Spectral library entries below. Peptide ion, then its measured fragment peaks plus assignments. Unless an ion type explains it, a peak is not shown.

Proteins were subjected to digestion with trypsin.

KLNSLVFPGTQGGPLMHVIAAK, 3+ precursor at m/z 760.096
mz = 101.071; rel_int = 19; label = imm. Q / mz = 110.071; rel_int = 21; label = imm. H / mz = 120.081; rel_int = 54; label = imm. F / mz = 129.102; rel_int = 89; label = y1-H2O / mz = 130.086; rel_int = 32; label = y1-NH3 / mz = 147.112; rel_int = 55; label = y1 / mz = 212.102; rel_int = 27; label = GGP internal / mz = 218.149; rel_int = 38; label = y2
mz = 238.118; rel_int = 16; label = PGT-H2O internal / mz = 243.108; rel_int = 54; label = QGG internal / mz = 256.129; rel_int = 15; label = PGT internal / mz = 289.186; rel_int = 34; label = y3 / mz = 315.165; rel_int = 17; label = LNS internal / mz = 384.186; rel_int = 18; label = PGTQ internal / mz = 402.270; rel_int = 26; label = y4 / mz = 490.289; rel_int = 28; label = y9^2
mz = 547.311; rel_int = 19; label = y11^2 / mz = 556.344; rel_int = 14; label = b5 / mz = 602.830; rel_int = 16; label = y12-NH3^2 / mz = 638.395; rel_int = 43; label = y6 / mz = 655.411; rel_int = 54; label = b6 / mz = 738.900; rel_int = 56; label = y15^2 / mz = 769.439; rel_int = 19; label = y7 / mz = 802.479; rel_int = 100; label = b7
mz = 812.434; rel_int = 24; label = y16^2 / mz = 979.578; rel_int = 22; label = y9 / mz = 1036.592; rel_int = 17; label = y10 / mz = 1057.595; rel_int = 17; label = b10 / mz = 1093.613; rel_int = 69; label = y11 / mz = 1204.646; rel_int = 15; label = y12-NH3 / mz = 1476.795; rel_int = 16; label = y15
Confidence in the match: near certain, 99%

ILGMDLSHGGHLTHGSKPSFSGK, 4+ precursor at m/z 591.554
mz = 110.071; rel_int = 39; label = imm. H / mz = 120.081; rel_int = 49; label = imm. F / mz = 129.102; rel_int = 75; label = y1-H2O / mz = 130.086; rel_int = 17; label = y1-NH3 / mz = 147.113; rel_int = 33; label = y1 / mz = 183.113; rel_int = 11; label = LS-H2O internal / mz = 186.124; rel_int = 16; label = y2-H2O / mz = 199.180; rel_int = 100; label = a2
mz = 201.123; rel_int = 42; label = LS internal / mz = 227.175; rel_int = 20; label = b2 / mz = 229.118; rel_int = 30; label = DL internal / mz = 291.165; rel_int = 16; label = y3 / mz = 304.095; rel_int = 27; label = GMD internal / mz = 516.266; rel_int = 25; label = y10^2 / mz = 566.790; rel_int = 19; label = y11^2 / mz = 574.285; rel_int = 12; label = y17^3
mz = 587.295; rel_int = 31; label = prec-NH3^4 / mz = 622.322; rel_int = 33; label = y6 / mz = 694.008; rel_int = 12; label = y20^3 / mz = 713.011; rel_int = 66; label = y21^3 / mz = 748.881; rel_int = 31; label = y15^2 / mz = 750.707; rel_int = 26; label = y22^3 / mz = 817.412; rel_int = 30; label = y16^2 / mz = 860.927; rel_int = 30; label = y17^2
mz = 894.468; rel_int = 30; label = y9 / mz = 1031.526; rel_int = 12; label = y10
Confidence in the match: near certain, 99%

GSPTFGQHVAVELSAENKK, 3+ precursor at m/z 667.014
mz = 110.072; rel_int = 24; label = imm. H / mz = 117.066; rel_int = 21; label = a2 / mz = 120.081; rel_int = 24; label = imm. F / mz = 129.102; rel_int = 70; label = y1-H2O / mz = 130.087; rel_int = 16; label = y1-NH3 / mz = 145.061; rel_int = 22; label = b2 / mz = 147.113; rel_int = 22; label = y1 / mz = 224.102; rel_int = 13; label = b3-H2O
mz = 275.208; rel_int = 13; label = y2 / mz = 389.250; rel_int = 24; label = y3 / mz = 518.293; rel_int = 15; label = y4 / mz = 589.330; rel_int = 32; label = y5 / mz = 618.995; rel_int = 71; label = y17^3 / mz = 662.863; rel_int = 30; label = y12^2 / mz = 676.362; rel_int = 79; label = y6 / mz = 718.379; rel_int = 13; label = y13-NH3^2
mz = 755.406; rel_int = 40; label = y14^2 / mz = 789.445; rel_int = 44; label = y7 / mz = 828.938; rel_int = 100; label = y15^2 / mz = 870.459; rel_int = 17; label = y16-H2O^2 / mz = 870.956; rel_int = 26; label = y16-NH3^2 / mz = 879.461; rel_int = 71; label = y16^2 / mz = 918.489; rel_int = 52; label = y8 / mz = 927.989; rel_int = 49; label = y17^2
mz = 1017.558; rel_int = 37; label = y9 / mz = 1088.594; rel_int = 94; label = y10 / mz = 1187.662; rel_int = 26; label = y11
Confidence in the match: near certain, 99%

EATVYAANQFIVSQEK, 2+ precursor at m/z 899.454
mz = 101.071; rel_int = 17; label = imm. Q / mz = 120.080; rel_int = 23; label = imm. F / mz = 129.102; rel_int = 87; label = y1-H2O / mz = 130.086; rel_int = 18; label = y1-NH3 / mz = 136.076; rel_int = 59; label = imm. Y / mz = 147.113; rel_int = 51; label = y1 / mz = 173.129; rel_int = 22; label = TV-CO internal / mz = 183.076; rel_int = 21; label = b2-H2O
mz = 201.087; rel_int = 18; label = b2 / mz = 201.123; rel_int = 19; label = TV internal / mz = 207.112; rel_int = 20; label = YA-CO internal / mz = 235.108; rel_int = 23; label = YA internal / mz = 258.145; rel_int = 24; label = y2-H2O / mz = 284.123; rel_int = 82; label = b3-H2O / mz = 302.134; rel_int = 67; label = b3 / mz = 383.192; rel_int = 67; label = b4-H2O
mz = 491.245; rel_int = 99; label = y4 / mz = 546.253; rel_int = 17; label = b5-H2O / mz = 590.314; rel_int = 78; label = y5 / mz = 617.293; rel_int = 20; label = b6-H2O / mz = 703.396; rel_int = 23; label = y6 / mz = 850.467; rel_int = 16; label = y7 / mz = 978.521; rel_int = 26; label = y8 / mz = 1092.562; rel_int = 74; label = y9
mz = 1163.602; rel_int = 58; label = y10 / mz = 1234.636; rel_int = 99; label = y11 / mz = 1397.705; rel_int = 100; label = y12
Confidence in the match: near certain, 99%

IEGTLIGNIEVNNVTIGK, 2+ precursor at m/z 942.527
mz = 129.102; rel_int = 7; label = y1-H2O / mz = 147.113; rel_int = 3; label = y1 / mz = 186.124; rel_int = 3; label = y2-H2O / mz = 199.180; rel_int = 7; label = LI-CO internal / mz = 204.134; rel_int = 26; label = y2 / mz = 215.139; rel_int = 17; label = a2 / mz = 227.175; rel_int = 8; label = LI internal / mz = 243.134; rel_int = 22; label = b2
mz = 270.108; rel_int = 12; label = EGT-H2O internal / mz = 272.160; rel_int = 6; label = a3 / mz = 285.156; rel_int = 5; label = IGN internal / mz = 288.118; rel_int = 13; label = EGT internal / mz = 300.155; rel_int = 8; label = b3 / mz = 317.218; rel_int = 16; label = y3 / mz = 328.162; rel_int = 5; label = VNN internal / mz = 357.177; rel_int = 5; label = NIE internal
mz = 373.207; rel_int = 13; label = a4 / mz = 383.192; rel_int = 41; label = b4-H2O / mz = 385.244; rel_int = 7; label = GTLI internal / mz = 401.202; rel_int = 44; label = b4 / mz = 418.265; rel_int = 39; label = y4 / mz = 486.291; rel_int = 27; label = a5 / mz = 496.276; rel_int = 30; label = b5-H2O / mz = 514.287; rel_int = 32; label = b5
mz = 517.334; rel_int = 6; label = y5 / mz = 599.376; rel_int = 8; label = a6 / mz = 609.362; rel_int = 10; label = b6-H2O / mz = 627.370; rel_int = 5; label = b6 / mz = 631.374; rel_int = 9; label = y6 / mz = 745.420; rel_int = 23; label = y7 / mz = 780.425; rel_int = 6; label = b8-H2O / mz = 781.411; rel_int = 6; label = b8-NH3
mz = 844.486; rel_int = 18; label = y8 / mz = 911.519; rel_int = 5; label = b9 / mz = 973.530; rel_int = 38; label = y9 / mz = 1086.613; rel_int = 23; label = y10 / mz = 1200.658; rel_int = 19; label = y11 / mz = 1240.652; rel_int = 8; label = y12-NH3 / mz = 1257.677; rel_int = 100; label = y12 / mz = 1353.738; rel_int = 5; label = y13-NH3
mz = 1370.761; rel_int = 42; label = y13 / mz = 1483.845; rel_int = 12; label = y14 / mz = 1641.904; rel_int = 3; label = y16
Confidence in the match: near certain, 98%